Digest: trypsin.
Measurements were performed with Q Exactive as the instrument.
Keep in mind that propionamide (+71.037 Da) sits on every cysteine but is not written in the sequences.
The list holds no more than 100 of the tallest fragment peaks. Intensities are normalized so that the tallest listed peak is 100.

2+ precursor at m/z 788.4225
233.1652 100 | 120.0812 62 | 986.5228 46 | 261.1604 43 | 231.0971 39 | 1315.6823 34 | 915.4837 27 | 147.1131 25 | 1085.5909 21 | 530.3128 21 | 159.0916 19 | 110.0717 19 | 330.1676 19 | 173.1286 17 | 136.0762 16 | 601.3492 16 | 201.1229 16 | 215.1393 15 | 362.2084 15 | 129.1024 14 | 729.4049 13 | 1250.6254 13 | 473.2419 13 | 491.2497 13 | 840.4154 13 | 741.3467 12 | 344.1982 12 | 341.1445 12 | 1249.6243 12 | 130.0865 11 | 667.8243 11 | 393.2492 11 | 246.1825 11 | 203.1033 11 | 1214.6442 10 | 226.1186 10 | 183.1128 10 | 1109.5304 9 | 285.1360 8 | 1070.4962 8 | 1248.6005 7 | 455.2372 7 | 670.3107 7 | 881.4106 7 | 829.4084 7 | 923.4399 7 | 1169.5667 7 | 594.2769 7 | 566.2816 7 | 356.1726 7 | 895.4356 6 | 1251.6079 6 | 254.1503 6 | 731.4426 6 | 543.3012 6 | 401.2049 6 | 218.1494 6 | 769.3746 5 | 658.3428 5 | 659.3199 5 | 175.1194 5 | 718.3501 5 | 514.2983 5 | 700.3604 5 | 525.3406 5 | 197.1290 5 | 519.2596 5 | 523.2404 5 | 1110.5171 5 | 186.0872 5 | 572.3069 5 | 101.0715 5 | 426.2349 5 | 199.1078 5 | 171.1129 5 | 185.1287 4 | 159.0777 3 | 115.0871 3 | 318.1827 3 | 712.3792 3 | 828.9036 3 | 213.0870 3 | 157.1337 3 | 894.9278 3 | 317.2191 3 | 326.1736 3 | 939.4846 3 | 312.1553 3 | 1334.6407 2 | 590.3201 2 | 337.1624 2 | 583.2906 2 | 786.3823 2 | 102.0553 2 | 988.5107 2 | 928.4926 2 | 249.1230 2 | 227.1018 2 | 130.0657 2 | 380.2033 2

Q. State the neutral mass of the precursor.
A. 1574.830 Da. Working: subtract the proton mass 1.00728 from the m/z, then multiply by 2.

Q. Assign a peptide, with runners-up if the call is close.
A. FITEVAWQAHFVK (0.99)

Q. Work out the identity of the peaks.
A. 101.0715 (imm Q), 102.0553 (imm E), 110.0717 (imm H), 120.0812 (imm F), 129.1024 (y1-H2O), 130.0865 (y1-NH3), 147.1131 (y1), 159.0916 (imm W), 171.1129 (internal VA), 197.1290 (internal IT-H2O), 203.1033 (internal TE-CO), 213.0870 (internal TE-H2O), 215.1393 (internal IT), 231.0971 (internal TE), 233.1652 (a2), 246.1825 (y2), 261.1604 (b2), 285.1360 (internal HF), 312.1553 (internal TEV-H2O), 330.1676 (internal TEV), 337.1624 (internal QAH), 344.1982 (b3-H2O), 356.1726 (internal AHF), 362.2084 (b3), 393.2492 (y3), 401.2049 (internal TEVA), 473.2419 (b4-H2O), 491.2497 (b4), 523.2404 (internal WQAH), 530.3128 (y4), 543.3012 (y9++), 572.3069 (b5-H2O), 583.2906 (b10-H2O++), 590.3201 (b5), 601.3492 (y5), 658.3428 (y11++), 712.3792 (y6-NH3), 729.4049 (y6), 915.4837 (y7), 986.5228 (y8), 1085.5909 (y9), 1214.6442 (y10), 1315.6823 (y11)

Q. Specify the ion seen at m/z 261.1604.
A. The ion observed at m/z 261.1604 is b2. It represents the first 2 residues (FI), charge 1+.

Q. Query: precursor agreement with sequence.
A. Compared with the calculated m/z (788.4196), the error amounts to +3.7 ppm.

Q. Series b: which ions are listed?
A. b2, b3, b4 and b5.